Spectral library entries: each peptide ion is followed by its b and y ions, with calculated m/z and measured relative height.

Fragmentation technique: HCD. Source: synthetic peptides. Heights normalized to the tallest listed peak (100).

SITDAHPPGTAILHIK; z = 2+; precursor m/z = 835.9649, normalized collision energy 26
201.1234 4 b2
260.1969 5 y2
397.2558 9 y3
510.3398 6 y4
523.8215 9 y10^2+
524.7565 5 b11^2+
592.3510 16 y11^2+
625.2940 50 b6
627.8695 12 y12^2+
685.3830 5 y13^2+
706.3701 46 b14^2+
722.3468 6 b7
735.9068 11 y14^2+
762.9121 24 b15^2+
852.5302 5 y8
949.5829 11 y9
1046.6357 100 y10
1183.6946 6 y11
1274.6740 24 b13
1411.7328 5 b14

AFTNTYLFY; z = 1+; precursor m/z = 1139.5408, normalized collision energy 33
182.0812 7 y1
219.1128 74 b2
320.1605 66 b3
329.1496 73 y2
434.2034 51 b4
442.2336 9 y3
535.2511 100 b5
698.3144 60 b6
811.3985 32 b7
958.4669 7 b8

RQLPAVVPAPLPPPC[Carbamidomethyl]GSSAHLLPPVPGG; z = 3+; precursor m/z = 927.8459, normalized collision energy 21
230.1135 61 y3
382.7425 2 b7^2+
431.2689 3 b8^2+
466.7874 4 b9^2+
515.3138 11 b10^2+
523.2875 42 y6
571.8558 6 b11^2+
620.3823 10 b12^2+
665.4093 4 b6
668.9086 1 b13^2+
723.3639 1 y15^2+
764.4777 20 b7
771.8903 3 y16^2+
820.4167 100 y17^2+
925.4851 8 y19^2+
932.5676 15 b9
948.5117 2 b19^2+
1009.5300 9 y21^2+
1059.0642 1 y22^2+
1073.5831 4 b21^2+
1130.1251 53 b22^2+
1142.7045 61 b11
1276.7122 50 b25^2+
1445.7206 2 y15
1542.7733 8 y16
1639.8260 12 y17

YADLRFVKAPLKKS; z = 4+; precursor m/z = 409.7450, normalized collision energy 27
106.0499 6 y1
234.1448 8 y2
235.1077 10 b2
286.6920 31 y5^2+
322.2105 13 y6^2+
350.1347 5 b3
355.5344 2 b9^3+
362.2398 6 y3
386.2580 4 y7^2+
429.6151 40 y11^3+
435.7922 1 y8^2+
467.9574 41 y12^3+
475.3239 4 y4
491.6364 100 y13^3+
509.3264 1 y9^2+
510.9767 1 b13^3+
532.7980 3 b9^2+
572.3766 30 y5
643.4138 9 y6
643.9190 2 y11^2+
701.4324 3 y12^2+
701.9139 3 b12^2+
771.5087 2 y7
865.4567 2 b7

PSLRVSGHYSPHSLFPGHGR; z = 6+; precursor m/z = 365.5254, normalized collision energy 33
175.1190 18 y1
185.1033 33 y3^2+
213.6140 6 y4^2+
227.6423 3 b4^2+
232.1404 57 y2
262.1404 64 y5^2+
278.8242 4 b8^3+
320.6925 3 b6^2+
335.6746 13 y6^2+
336.5105 4 y9^3+
349.2032 2 b7^2+
362.1893 6 b10^3+
368.8614 2 y10^3+
369.1993 53 y3
394.5403 2 b11^3+
417.7327 25 b8^2+
426.2208 64 y4
435.7327 3 y8^2+
440.2266 9 b12^3+
454.2773 2 b4
469.2372 11 b13^3+
499.2643 6 b9^2+
504.2621 6 y9^2+
523.2736 100 y5
542.7803 25 b10^2+
588.3057 3 b16^3+
591.3067 4 b11^2+
659.8362 3 b12^2+
670.3420 15 y6
697.3992 14 b7
783.4260 3 y7
834.4581 6 b8
870.4581 9 y8

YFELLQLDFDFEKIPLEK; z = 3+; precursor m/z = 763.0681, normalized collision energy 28
147.1128 13 y1
311.1390 44 b2
440.1816 32 b3
486.2922 43 y4
553.2657 16 b4
633.3425 10 y10^2+
747.3979 16 y12^2+
811.4272 48 y13^2+
867.9693 50 y14^2+
924.5113 41 y15^2+
989.0326 100 y16^2+
1062.5668 15 y17^2+
1118.6093 9 y9